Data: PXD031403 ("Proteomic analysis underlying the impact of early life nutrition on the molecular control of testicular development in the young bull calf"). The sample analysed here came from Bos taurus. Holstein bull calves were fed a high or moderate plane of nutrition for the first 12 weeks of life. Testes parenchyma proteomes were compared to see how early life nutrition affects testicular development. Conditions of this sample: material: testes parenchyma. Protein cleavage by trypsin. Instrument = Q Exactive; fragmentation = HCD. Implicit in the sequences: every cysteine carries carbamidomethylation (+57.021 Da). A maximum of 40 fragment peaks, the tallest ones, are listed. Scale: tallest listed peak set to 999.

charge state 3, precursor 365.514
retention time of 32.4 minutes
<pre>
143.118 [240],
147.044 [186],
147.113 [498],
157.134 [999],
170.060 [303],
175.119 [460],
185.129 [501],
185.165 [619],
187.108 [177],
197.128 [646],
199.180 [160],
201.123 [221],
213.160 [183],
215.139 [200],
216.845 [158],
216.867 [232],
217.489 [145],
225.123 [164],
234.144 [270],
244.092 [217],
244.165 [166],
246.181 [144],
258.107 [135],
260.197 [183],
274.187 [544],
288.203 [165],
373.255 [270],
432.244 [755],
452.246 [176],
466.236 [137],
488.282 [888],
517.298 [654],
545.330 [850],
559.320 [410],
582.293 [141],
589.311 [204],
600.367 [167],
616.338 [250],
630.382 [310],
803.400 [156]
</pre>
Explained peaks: 147.113 (y1 +K), 234.144 (y2 +S), 452.246 (y4 +AF), 589.311 (y5 +H), 803.400 (y7 +DV), 466.236 (y9^2+ +GA)
Putative peptide: YGADVHAFSK
Assignment confidence: 90%
Modifications: none; Calculated mass: 1093.5193 Da; Matched intensity: 11%; Cleavages seen: 6 of 9; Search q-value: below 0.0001; Taxon: Bos taurus; Precursor neutral mass: 1093.520 Da; Residues whose order the peaks leave open: G2-A3, D4-V5, A7-F8